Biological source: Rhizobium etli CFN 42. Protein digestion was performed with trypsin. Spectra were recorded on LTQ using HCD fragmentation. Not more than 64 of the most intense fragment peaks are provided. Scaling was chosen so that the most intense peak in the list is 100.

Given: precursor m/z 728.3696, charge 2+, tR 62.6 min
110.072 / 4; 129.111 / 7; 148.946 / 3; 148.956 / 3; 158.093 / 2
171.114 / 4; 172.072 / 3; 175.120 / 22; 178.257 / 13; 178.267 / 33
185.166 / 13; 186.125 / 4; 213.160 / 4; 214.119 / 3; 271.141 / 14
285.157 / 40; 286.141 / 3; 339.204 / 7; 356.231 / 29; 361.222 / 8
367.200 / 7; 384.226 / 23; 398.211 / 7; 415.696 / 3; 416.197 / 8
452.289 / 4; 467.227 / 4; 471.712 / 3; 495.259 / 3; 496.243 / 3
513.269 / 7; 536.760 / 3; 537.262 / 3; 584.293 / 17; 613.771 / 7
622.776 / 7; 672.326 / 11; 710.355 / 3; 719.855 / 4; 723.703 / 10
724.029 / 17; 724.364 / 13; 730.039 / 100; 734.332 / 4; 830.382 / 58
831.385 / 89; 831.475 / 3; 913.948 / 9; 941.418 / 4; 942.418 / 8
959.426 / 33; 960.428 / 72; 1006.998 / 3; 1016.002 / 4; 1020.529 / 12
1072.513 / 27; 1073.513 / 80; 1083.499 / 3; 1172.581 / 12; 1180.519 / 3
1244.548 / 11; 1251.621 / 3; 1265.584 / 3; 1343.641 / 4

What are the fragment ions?
175.120 y_1 +R, 467.227 y_3 +YE, 830.382 y_6 +PHE, 415.696 y_6^2, 959.426 y_7 +E, 1072.513 y_8 +I, 536.760 y_8^2, 171.114 b_2 +IG, 285.157 b_3 +N, 384.226 b_4 +V, 495.259 b_9^2, 158.093 y_1-NH3, 941.418 y_7-H2O, 367.200 b_4-NH3, 356.231 a_4, 719.855 prec-NH3^2, 271.141 internal-GNV, 110.072 immonium H, 537.262 y_8^2 M+1

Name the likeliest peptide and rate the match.
IGNVIEPHEYER
Conf.: 0.99

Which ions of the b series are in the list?
b2, b3, b4 and b9.

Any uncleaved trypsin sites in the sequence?
Count: 0.

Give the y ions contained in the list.
y1, y3, y6, y7 and y8.

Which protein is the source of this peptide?
Pprobable nucleoside-diphosphate-sugar epimerase protein (RHE_CH01659, Q2K9N1), residues 184 to 195.